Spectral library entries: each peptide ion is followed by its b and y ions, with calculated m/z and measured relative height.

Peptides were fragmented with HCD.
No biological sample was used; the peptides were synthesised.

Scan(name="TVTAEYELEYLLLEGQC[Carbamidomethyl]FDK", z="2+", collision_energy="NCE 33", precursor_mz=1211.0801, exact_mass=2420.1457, peak_mz=[147.113, 201.123, 262.140, 302.171, 373.208, 409.208, 502.251, 569.239, 665.314, 697.297, 754.319, 794.357, 883.361, 907.441, 996.445, 1036.483, 1109.530, 1199.547, 1222.614, 1312.631, 1385.677, 1514.720, 1627.804, 1756.846], relInt=[5, 21, 10, 13, 7, 14, 12, 42, 7, 12, 100, 11, 64, 6, 68, 12, 61, 7, 36, 5, 34, 16, 10, 6], label=["y1", "b2", "y2", "b3", "b4", "y3", "b5", "y4", "b6", "y5", "y6", "b7", "y7", "b8", "y8", "b9", "y9", "b10", "y10", "b11", "y11", "y12", "y13", "y14"])

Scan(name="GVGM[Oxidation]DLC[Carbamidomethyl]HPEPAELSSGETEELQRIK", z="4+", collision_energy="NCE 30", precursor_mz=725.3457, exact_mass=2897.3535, peak_mz=[147.113, 157.097, 214.119, 260.197, 329.224, 361.154, 416.298, 458.267, 508.790, 544.357, 573.312, 596.311, 601.822, 645.338, 657.441, 671.676, 688.854, 745.396, 770.706, 786.483, 808.401, 809.918, 845.436, 846.743, 886.355, 893.963, 895.755, 914.762, 958.484, 1007.010, 1016.573, 1075.540, 1145.616, 1202.638, 1289.670, 1376.702], relInt=[13, 52, 22, 3, 2, 6, 11, 4, 15, 13, 2, 27, 12, 19, 10, 9, 41, 24, 14, 14, 14, 17, 9, 51, 3, 55, 5, 100, 8, 56, 15, 9, 3, 11, 11, 10], label=["y1", "b2", "b3", "y2", "y5++", "b4", "y3", "y7++", "y8++", "y4", "y9++", "y16+++", "y10++", "y11++", "y5", "y18+++", "y12++", "y13++", "y20+++", "y6", "y21+++", "y14++", "y15++", "y22+++", "b8", "y16++", "y23+++", "y24+++", "y17++", "y18++", "y8", "y19++", "y9", "y10", "y11", "y12"])

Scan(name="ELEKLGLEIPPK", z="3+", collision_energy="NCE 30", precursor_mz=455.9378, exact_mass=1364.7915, peak_mz=[147.113, 171.113, 227.655, 243.134, 244.166, 341.218, 454.302, 497.818, 562.340, 583.345, 670.377, 753.451, 783.461, 866.535, 912.504], relInt=[9, 11, 1, 6, 28, 100, 13, 4, 4, 8, 3, 6, 2, 5, 2], label=["y1", "y3++", "y4++", "b2", "y2", "y3", "y4", "y9++", "y10++", "y5", "b6", "y7", "b7", "y8", "b8"])